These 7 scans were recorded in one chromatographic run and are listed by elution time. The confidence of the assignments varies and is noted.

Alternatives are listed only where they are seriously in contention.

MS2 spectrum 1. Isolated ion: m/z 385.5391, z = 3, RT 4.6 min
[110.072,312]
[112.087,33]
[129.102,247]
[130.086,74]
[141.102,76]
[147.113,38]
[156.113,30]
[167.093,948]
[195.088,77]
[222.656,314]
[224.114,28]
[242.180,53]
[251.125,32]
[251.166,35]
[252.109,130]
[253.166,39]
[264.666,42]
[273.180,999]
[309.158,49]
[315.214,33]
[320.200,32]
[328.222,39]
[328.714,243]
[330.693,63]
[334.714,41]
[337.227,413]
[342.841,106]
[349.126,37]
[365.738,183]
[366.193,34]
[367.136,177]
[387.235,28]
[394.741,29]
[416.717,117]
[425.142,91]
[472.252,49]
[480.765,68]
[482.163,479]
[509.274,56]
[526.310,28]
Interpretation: [+57.0215]-HGDDLRRTK
Match confidence: doubtful, 35%
Could also be: H[+57.0215]GDDLRRTK, doubtful, 25%; HGD[+57.0215]DLRRTK, doubtful, 10%
The site of the modification is ambiguous.
Explained peaks (first sequence):
ion	m/z
Imm-H	110.072
Imm-R-NH3	112.087
y1-H2O	129.102
y1-NH3	130.086
y1	147.113
a1	167.093
b1	195.088
a2	224.114
b2	252.109
y5-H2O++	328.222
y5-NH3++	328.714
y5++	337.227
b3-H2O	349.126
b3	367.136
y3-NH3	387.235
y6++	394.741
y8-NH3++	472.252
y8++	480.765
b4	482.163

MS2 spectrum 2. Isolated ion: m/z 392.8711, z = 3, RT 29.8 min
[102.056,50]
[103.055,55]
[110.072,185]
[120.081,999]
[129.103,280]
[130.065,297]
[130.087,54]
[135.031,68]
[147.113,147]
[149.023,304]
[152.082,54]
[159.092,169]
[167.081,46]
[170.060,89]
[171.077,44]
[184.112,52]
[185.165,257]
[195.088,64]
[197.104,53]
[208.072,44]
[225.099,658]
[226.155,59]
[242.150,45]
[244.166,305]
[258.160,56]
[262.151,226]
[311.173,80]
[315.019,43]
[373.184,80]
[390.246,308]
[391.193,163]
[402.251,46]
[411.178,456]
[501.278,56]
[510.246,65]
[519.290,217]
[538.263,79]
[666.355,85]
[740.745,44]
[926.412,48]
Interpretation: SHWVFESRK isolated at M+1
Match confidence: confident, 99%
Could also be: none close
Calculated monoisotopic mass: 1174.5883 Da
Share of listed intensity explained: 60%
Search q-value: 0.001
Organism: Mus musculus
Explained peaks:
ion	m/z
Imm-E	102.056
Imm-H	110.072
Imm-F	120.081
y1-H2O	129.103
y1-NH3	130.087
y1	147.113
Imm-W	159.092
a2	197.104
b2	225.099
internal ESR	373.184
y3	390.246
b3	411.178
y4-H2O	501.278
b4	510.246
y4	519.290
y5	666.355

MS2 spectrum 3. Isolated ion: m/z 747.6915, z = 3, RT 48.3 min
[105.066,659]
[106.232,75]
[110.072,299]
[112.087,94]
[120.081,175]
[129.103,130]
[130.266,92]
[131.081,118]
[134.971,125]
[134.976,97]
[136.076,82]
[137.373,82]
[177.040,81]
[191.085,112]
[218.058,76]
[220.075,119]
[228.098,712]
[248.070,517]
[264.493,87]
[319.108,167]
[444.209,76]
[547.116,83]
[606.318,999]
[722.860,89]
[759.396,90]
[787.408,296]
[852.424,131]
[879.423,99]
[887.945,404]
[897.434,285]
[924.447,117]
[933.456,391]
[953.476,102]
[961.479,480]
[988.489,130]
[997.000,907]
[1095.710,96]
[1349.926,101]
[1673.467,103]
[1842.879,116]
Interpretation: SC[+57.0215]AFAMGHLVRTSRDSSTEK isolated at M+1
Match confidence: tentative, 60%
Could also be: none close
Explained peaks:
ion	m/z
Imm-H	110.072
Imm-R-NH3	112.087
Imm-F	120.081
y1-H2O	129.103
a2	220.075
b2	248.070
b3	319.108
y15++	852.424
y16-NH3++	879.423
y16++	887.945
y17++	961.479
y18-NH3++	988.489
y18++	997.000

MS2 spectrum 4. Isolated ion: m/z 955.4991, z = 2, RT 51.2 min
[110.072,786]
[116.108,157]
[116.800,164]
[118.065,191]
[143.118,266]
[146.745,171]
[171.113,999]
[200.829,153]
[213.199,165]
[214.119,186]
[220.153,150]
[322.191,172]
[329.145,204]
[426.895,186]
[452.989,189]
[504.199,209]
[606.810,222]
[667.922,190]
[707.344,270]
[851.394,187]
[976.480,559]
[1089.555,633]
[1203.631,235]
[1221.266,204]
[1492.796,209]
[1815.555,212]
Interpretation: VAVNDAHLLQYNHRMK isolated at M+1
Match confidence: fairly confident, 85%
Could also be: none close
Calculated monoisotopic mass: 1907.9788 Da
Share of listed intensity explained: 54%
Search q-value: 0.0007
Organism: Mus musculus
Explained peaks:
ion	m/z
Imm-H	110.072
a2	143.118
b2	171.113
internal VN	214.119
internal VND	329.145
b7	707.344
y7	976.480
y8	1089.555

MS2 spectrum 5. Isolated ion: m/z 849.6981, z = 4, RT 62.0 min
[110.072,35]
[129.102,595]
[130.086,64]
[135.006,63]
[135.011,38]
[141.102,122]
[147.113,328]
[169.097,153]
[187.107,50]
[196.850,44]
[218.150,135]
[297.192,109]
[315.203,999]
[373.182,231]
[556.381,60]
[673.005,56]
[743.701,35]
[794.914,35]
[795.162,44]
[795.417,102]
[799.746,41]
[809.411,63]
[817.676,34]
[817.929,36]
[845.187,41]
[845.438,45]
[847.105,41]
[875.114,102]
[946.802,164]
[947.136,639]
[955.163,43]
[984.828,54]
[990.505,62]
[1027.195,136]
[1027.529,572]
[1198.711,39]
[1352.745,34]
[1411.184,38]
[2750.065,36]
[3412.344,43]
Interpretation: TDRPLPENPYHSRARPEPNPVIEGDLKPAK isolated at M+2
Match confidence: tentative, 60%
Could also be: none close
Explained peaks:
ion	m/z
Imm-H	110.072
y1-H2O	129.102
y1-NH3	130.086
internal PA-CO	141.102
y1	147.113
internal PA	169.097
y2	218.150
y3-H2O	297.192
y3	315.203
b3	373.182
y5	556.381
b17+++	673.005
b7	809.411
b25+++	946.802
b25+++ 13C	947.136
b27+++	1027.195
b27+++ 13C	1027.529
b25-NH3++	1411.184

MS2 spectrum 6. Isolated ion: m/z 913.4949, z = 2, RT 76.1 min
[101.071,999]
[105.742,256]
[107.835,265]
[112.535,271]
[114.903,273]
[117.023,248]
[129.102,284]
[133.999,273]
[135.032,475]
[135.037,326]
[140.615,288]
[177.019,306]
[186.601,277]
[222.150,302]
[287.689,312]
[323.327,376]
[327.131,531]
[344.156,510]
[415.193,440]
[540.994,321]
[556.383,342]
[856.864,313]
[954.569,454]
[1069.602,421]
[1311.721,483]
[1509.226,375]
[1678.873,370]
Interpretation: QSQAVIEDARLPLEQK isolated at M+1
Match confidence: fairly confident, 90%
Could also be: none close
Calculated monoisotopic mass: 1823.9741 Da
Share of listed intensity explained: 45%
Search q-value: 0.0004
Organism: Mus musculus
Explained peaks:
ion	m/z
a1	101.071
y1-H2O	129.102
b3-NH3	327.131
b3	344.156
b4	415.193
y8	954.569
y9	1069.602
y11	1311.721
b15	1678.873

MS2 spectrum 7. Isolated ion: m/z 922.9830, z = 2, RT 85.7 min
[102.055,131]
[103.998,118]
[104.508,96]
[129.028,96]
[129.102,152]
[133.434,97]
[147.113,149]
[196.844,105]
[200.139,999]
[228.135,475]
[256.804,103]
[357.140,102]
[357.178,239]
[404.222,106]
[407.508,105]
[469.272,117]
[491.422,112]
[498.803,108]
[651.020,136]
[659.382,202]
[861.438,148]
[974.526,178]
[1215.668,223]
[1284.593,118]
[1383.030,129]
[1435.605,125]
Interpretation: NLENGTLQLSDLERNK isolated at M+1
Match confidence: fairly confident, 90%
Could also be: none close
Calculated monoisotopic mass: 1842.9436 Da
Share of listed intensity explained: 62%
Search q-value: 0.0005
Organism: Mus musculus
Explained peaks:
ion	m/z
Imm-E	102.055
y1-H2O	129.102
y1	147.113
a2	200.139
b2	228.135
b3	357.178
y5	659.382
y7	861.438
y8	974.526
y10	1215.668

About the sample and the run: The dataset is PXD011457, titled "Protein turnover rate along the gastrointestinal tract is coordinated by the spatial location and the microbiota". The analysed material came from Mus musculus. Epithelial cells were lysed in boiling SDS buffer, digested with LysC by FASP and fractionated by SAX into pH fractions. Mucus samples were prepared by FASP with guanidinium chloride. Analysis was by nanoLC-MS/MS on a Q Exactive. The sample: fraction: SAX fraction pH 11. How were the ions fragmented? By HCD.